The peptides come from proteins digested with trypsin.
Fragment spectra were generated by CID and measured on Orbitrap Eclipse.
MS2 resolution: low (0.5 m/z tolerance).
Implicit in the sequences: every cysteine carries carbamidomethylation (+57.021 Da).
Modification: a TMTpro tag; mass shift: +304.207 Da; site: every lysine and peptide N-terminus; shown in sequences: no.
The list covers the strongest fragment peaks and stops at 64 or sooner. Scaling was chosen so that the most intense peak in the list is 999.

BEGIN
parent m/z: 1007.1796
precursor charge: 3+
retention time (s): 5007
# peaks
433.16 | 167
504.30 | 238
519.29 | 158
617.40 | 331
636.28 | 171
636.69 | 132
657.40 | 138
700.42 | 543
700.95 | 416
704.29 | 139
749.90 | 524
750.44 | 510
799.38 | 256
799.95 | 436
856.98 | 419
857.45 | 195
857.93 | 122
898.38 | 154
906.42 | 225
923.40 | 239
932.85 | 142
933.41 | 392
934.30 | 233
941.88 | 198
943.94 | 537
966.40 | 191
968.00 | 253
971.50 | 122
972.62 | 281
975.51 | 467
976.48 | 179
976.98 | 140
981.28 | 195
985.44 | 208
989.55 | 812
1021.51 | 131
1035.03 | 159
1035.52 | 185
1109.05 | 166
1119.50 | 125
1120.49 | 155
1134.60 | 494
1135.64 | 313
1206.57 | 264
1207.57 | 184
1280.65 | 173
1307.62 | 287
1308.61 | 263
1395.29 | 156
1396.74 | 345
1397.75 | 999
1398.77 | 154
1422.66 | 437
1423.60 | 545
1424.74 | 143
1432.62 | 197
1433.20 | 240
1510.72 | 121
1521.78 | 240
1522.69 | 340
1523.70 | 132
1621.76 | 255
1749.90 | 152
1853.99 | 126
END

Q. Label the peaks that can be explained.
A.
  519.29 b2
  636.28 b8^2
  700.42 b9^2
  704.29 y7
  749.90 b10^2
  799.38 b11^2
  856.98 b12^2
  933.41 y9
  934.30 y9 13C
  943.94 y18^2
  985.44 b15-18^2
  1021.51 b6
  1035.03 b16-18^2
  1119.50 y11
  1134.60 b7
  1135.64 b7 13C
  1206.57 y12
  1207.57 y12 13C
  1307.62 y13
  1422.66 y14
  1423.60 b24^2
  1521.78 y15

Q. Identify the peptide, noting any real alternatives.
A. VDNTTWLHQVVDTSSVQTGWSAAGR
Confidence: 99%

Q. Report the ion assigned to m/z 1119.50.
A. You are looking at y11 at m/z 1119.50, which corresponds to the last 11 residues (SVQTGWSAAGR), charge 1+.

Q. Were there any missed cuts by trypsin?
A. None present.

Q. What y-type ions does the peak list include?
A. y7, y9, y11, y12, y13, y14, y15 and y18.